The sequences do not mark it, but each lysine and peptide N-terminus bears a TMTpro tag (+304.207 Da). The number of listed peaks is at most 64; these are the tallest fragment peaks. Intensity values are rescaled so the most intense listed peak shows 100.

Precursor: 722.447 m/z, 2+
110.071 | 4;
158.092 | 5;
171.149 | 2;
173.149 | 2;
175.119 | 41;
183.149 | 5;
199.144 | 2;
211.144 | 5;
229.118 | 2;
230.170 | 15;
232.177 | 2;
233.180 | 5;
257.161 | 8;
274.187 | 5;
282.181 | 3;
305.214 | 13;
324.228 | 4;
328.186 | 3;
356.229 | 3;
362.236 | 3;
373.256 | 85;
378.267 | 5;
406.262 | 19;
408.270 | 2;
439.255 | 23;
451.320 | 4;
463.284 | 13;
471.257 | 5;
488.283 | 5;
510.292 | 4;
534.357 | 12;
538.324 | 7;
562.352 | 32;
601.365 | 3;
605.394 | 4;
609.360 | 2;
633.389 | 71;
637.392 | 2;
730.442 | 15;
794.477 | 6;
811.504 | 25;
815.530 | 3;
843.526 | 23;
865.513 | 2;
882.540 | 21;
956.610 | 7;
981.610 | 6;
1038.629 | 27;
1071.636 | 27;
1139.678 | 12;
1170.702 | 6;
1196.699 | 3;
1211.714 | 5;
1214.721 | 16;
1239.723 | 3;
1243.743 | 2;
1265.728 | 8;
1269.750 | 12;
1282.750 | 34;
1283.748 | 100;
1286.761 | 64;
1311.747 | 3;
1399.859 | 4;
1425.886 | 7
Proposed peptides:
1) TGVAPIIDVVR - almost certain, 99%
Mods: only the fixed ones; Formula: C59[13C]7H115N15[15N]2O18; Calculated monoisotopic mass: 1442.8782 Da; Backbone bonds with an ion: 10 of 10; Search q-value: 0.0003; Protein match: Large ribosomal subunit protein uL15 (Rpl27a, P14115); Location: 95-105; Observed mass: 1442.879 Da; Order not fixed by the main ion series: none
Interpreted peaks:
y3: 373.256
b4: 633.389
y1: 175.119
b3: 562.352
y10: 1038.629
b8: 1071.636
y7: 811.504
b6: 843.526
internal PIID: 439.255
y8: 882.540
b1: 406.262
b5: 730.442
b2: 463.284
intact tag: 305.214
a3: 534.357
y2-NH3: 257.161
b7: 956.610
internal PIIDV: 538.324
b9: 1170.702
y9: 981.610
y7-NH3: 794.477
y4: 488.283
y4-NH3: 471.257
internal PI-CO: 183.149
internal PI: 211.144
y2: 274.187
y1-NH3: 158.092
a1: 378.267
internal PII: 324.228
a4: 605.394
y3-NH3: 356.229
a6: 815.530
y5: 601.365
internal API: 282.181
internal IDV: 328.186
y8-NH3: 865.513
internal PIIDVV: 637.392
internal VV-CO: 171.149
internal VV: 199.144
internal ID: 229.118

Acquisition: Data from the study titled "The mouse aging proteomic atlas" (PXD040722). Species of origin: Mus musculus. Conditions of this sample: strain: C57BL/6J; genotype: wild type; mixed in run: ages 6, 15, 24 and 30 months. The enzyme used for digestion was trypsin. The mass spectrometer used for acquisition was Orbitrap Fusion Lumos.